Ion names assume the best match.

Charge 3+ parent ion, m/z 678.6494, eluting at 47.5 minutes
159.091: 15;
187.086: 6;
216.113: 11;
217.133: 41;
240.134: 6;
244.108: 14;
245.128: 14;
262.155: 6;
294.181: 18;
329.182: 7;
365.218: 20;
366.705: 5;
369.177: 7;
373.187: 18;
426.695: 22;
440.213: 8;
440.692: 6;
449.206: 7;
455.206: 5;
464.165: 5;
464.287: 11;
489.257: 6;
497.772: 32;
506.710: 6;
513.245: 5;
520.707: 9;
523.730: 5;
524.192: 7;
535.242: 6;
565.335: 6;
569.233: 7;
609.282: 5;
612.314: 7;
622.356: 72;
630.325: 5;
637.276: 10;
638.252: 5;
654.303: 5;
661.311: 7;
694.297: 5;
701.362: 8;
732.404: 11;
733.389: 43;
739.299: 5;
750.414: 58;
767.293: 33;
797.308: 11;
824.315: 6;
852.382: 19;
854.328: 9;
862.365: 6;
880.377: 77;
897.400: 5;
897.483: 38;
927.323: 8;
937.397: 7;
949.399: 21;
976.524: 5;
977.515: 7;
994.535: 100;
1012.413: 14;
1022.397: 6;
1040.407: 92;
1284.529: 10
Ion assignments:
ion	m/z
y2	294.181
y3	365.218
y4	464.287
y5	565.335
y6	622.356
y7	750.414
y8	897.483
y9	994.535
y9++	497.772
b2	244.108
b5	638.252
b6	767.293
b7	880.377
b7++	440.692
b8	1040.407
b8++	520.707
b9++	569.233
b10	1284.529
y7-H2O	732.404
y7-NH3	733.389
y7-H2O++	366.705
y9-H2O	976.524
y9-NH3	977.515
y9-NH3++	489.257
b7-H2O	862.365
b8-H2O	1022.397
a2	216.113
a6	739.299
a7	852.382
a8	1012.413
PF-CO internal	217.133
PF internal	245.128
GTVA internal	329.182
PFQ internal	373.187
PHC(cam)E internal	524.192
PFQGTV internal	630.325
PHC(cam)EI internal	637.276
PHC(cam)EIC(cam) internal	797.308
imm W	159.091
Interpretation: WGPHC(cam)EIC(cam)PFQGTVAFK - confident
Modified residues: carbamidomethylation on C5 and carbamidomethylation on C8 | Precursor error: -1.2 ppm | Bonds covered: 12 of 16 | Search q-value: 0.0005 | Protein's organism: Homo sapiens | Order not shown by the fragments: W1-G2, P3-C5, F16-K17

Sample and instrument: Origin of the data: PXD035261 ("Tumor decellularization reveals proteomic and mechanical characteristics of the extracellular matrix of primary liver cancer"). Material from Homo sapiens was analysed. Proteins were proteolysed with trypsin. Spectra from Orbitrap Fusion Lumos, fragmentation method HCD.